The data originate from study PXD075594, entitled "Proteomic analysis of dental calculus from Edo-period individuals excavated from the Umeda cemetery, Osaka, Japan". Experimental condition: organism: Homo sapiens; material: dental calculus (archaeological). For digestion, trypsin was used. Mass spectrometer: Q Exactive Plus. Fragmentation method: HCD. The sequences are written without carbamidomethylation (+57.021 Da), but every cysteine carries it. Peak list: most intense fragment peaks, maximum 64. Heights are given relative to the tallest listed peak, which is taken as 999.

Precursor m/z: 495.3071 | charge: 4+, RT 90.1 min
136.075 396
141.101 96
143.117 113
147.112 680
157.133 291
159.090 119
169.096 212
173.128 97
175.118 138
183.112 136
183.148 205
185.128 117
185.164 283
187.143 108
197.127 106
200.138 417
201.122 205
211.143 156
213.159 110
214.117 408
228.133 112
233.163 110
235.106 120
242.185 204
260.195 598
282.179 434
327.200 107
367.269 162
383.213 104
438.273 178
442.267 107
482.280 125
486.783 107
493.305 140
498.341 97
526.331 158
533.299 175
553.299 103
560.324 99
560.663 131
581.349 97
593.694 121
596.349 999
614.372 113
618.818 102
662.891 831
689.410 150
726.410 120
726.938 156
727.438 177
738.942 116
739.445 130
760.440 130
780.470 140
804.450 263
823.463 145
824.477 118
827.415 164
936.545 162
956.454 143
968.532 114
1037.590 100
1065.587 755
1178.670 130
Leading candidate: AKVNIKPLEDRVLIQ[Deamidated]IK (prob. 95%)
PTMs: deamidation on Q15; Chemical formula: C90H160N24O25; Precursor error: +0.3 ppm; Intensity explained: 37%; Backbone bonds with an ion: 9 of 16; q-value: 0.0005
Fragment matches: b3-18^2+ 141.101; y1 147.112; b2-17 183.112; b2 200.138; y2-18 242.185; y2 260.195; b3-17 282.179; int VNI 327.200; y11^3+ 442.267; y8^2+ 493.305; a5 498.341; b5 526.331; y14^3+ 560.663; y15^3+ 593.694; y10^2+ 614.372; y11^2+ 662.891; y12^2+ 726.938; y12^2+ iso1 727.438; b13^2+ 738.942; b13^2+ iso1 739.445